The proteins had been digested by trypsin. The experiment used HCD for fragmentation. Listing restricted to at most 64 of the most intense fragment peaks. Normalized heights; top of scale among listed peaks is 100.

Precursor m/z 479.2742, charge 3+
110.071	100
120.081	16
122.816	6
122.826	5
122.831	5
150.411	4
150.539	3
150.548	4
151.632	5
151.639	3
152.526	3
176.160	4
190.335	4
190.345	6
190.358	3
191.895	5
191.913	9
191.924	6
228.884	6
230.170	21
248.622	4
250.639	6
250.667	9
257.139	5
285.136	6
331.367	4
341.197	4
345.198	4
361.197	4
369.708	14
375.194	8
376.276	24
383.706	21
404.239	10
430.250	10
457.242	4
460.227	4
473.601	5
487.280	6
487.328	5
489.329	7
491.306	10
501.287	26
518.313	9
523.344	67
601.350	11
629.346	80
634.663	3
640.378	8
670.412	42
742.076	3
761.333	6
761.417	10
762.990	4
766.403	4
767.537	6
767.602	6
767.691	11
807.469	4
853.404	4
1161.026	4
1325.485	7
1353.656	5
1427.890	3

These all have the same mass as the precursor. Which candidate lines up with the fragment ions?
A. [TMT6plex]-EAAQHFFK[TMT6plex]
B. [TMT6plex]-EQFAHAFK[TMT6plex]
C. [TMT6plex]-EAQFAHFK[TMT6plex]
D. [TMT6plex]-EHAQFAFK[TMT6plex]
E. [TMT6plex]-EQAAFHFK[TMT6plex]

It is A, [TMT6plex]-EAAQHFFK[TMT6plex].

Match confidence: confident, 99%
Peaks accounted for: 376.28 -> y1, 523.34 -> y2, 670.41 -> y3, 807.47 -> y4, 404.24 -> y4++, 430.25 -> b2, 501.29 -> b3, 629.35 -> b4, 766.40 -> b5, 383.71 -> b5++, 457.24 -> b6++, 375.19 -> b5-NH3++, 601.35 -> a4, 473.60 -> prec-NH3+++, 257.14 -> internal HF-CO, 285.14 -> internal HF, 110.07 -> immonium H, 120.08 -> immonium F, 230.17 -> whole tag